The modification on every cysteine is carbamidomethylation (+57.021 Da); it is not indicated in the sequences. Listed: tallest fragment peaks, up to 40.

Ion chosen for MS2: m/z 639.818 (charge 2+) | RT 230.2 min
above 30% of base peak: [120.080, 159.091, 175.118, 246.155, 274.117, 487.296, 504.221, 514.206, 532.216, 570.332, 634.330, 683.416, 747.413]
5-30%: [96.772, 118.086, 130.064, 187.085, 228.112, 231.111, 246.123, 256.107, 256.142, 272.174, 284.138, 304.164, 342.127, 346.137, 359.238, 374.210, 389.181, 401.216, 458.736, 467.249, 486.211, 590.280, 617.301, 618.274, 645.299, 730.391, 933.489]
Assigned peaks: [(175.118, "y1"), (246.155, "y2"), (359.238, "y3"), (487.296, "y4"), (634.330, "y5"), (747.413, "y6"), (374.210, "y6++"), (933.489, "y7"), (467.249, "y7++"), (346.137, "b3"), (532.216, "b4"), (645.299, "b5"), (570.332, "y5-CH4SO"), (617.301, "y5-NH3"), (683.416, "y6-CH4SO"), (730.391, "y6-NH3"), (458.736, "y7-NH3++"), (514.206, "b4-H2O"), (231.111, "a2"), (504.221, "a4"), (246.123, "int. SW-CO"), (256.107, "int. SW-H2O"), (274.117, "int. SW"), (389.181, "int. LM[Oxidation]Q"), (120.080, "F immonium"), (159.091, "W immonium")]
Top hit: [Gln->pyro-Glu]-QFSWLM[Oxidation]QLAR
ID confidence: firm
Elemental formula: C59H87N15O15S; Theoretical neutral mass: 1277.6227 Da; Neutral mass: 1277.621 Da; Order not shown by the fragments: Q1-S3

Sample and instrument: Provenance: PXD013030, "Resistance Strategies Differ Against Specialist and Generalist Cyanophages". Peptides were generated by digestion with trypsin. These are HCD spectra acquired on Q Exactive.